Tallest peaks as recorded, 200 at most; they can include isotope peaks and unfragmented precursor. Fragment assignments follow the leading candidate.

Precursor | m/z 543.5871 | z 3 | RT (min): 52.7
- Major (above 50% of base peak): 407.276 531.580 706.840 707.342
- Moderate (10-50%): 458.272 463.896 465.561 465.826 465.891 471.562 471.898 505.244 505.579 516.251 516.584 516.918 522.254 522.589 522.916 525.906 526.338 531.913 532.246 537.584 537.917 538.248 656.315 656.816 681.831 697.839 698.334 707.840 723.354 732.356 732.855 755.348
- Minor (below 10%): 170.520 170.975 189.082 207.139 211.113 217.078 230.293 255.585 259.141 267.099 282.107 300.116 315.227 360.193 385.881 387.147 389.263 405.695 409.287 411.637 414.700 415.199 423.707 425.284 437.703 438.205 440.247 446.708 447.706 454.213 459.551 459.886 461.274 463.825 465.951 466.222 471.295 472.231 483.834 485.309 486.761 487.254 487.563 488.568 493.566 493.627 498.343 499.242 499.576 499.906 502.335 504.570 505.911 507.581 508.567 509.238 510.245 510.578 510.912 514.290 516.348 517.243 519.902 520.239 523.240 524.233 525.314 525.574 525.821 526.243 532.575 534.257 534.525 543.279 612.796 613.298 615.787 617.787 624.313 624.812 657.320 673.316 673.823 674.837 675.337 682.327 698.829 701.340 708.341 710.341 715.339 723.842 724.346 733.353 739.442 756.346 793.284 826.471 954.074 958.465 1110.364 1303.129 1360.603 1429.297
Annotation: 217.078 [b2]; 267.099 [y2]; 300.116 [b3-18]; 387.147 [b4-18]; 437.703 [b8^2]; 438.205 [b8^2 13C]; 446.708 [y7^2]; 471.562 [y12^3]; 471.898 [y12^3 13C]; 472.231 [y12^3 13C2]; 505.244 [y13^3]; 505.579 [y13^3 13C]; 505.911 [y13^3 13C2]; 522.254 [prec-64^3]; 522.589 [prec-64^3 13C]; 537.584 [prec-18^3]; 537.917 [prec-18^3 13C]; 538.248 [prec-18^3 13C2]; 612.796 [y10^2]; 613.298 [y10^2 13C]; 624.313 [y11-64^2]; 624.812 [y11-64^2 13C]; 656.315 [y11^2]; 656.816 [y11^2 13C]; 657.320 [y11^2 13C2]; 673.316 [b12-17^2]; 673.823 [b12-17^2 13C]; 674.837 [y12-64^2]; 675.337 [y12-64^2 13C]; 681.831 [b12^2]; 682.327 [b12^2 13C]; 697.839 [y12-18^2]; 698.334 [y5]; 706.840 [y12^2]; 707.342 [y12^2 13C]; 707.840 [y12^2 13C2]; 708.341 [y12^2 13C3]; 723.354 [b13-18^2]; 723.842 [b13-17^2]; 724.346 [b13-17^2 13C]; 732.356 [b13^2]; 732.855 [b13^2 13C]; 733.353 [b13^2 13C2]; 755.348 [y6]; 756.346 [y6 13C]
ID: DTTSKFGHGRFQTM(ox) - 99%
Formula: C69H105N21O23S
Monoisotopic mass: 1627.7413 Da
Precursor error: -1.1 ppm
Bonds covered: 9 of 13
Protein match: Large ribosomal subunit protein uL3 (RPL3, P39023)
Species: Homo sapiens
Residues the ladder does not order: K5-G7, R10-Q12

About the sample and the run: Species of origin: Homo sapiens. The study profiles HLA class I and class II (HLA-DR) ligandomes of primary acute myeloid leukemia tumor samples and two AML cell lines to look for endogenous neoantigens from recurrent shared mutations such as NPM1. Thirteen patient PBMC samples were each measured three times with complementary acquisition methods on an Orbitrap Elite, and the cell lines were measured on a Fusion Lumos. Recorded for this sample: material: peripheral blood mononuclear cells; clinical group: acute myeloid leukemia; extract: HLA-bound peptides (immunoprecipitation). Protease treatment was omitted before the peptides were measured. Tandem mass spectra were obtained by CID.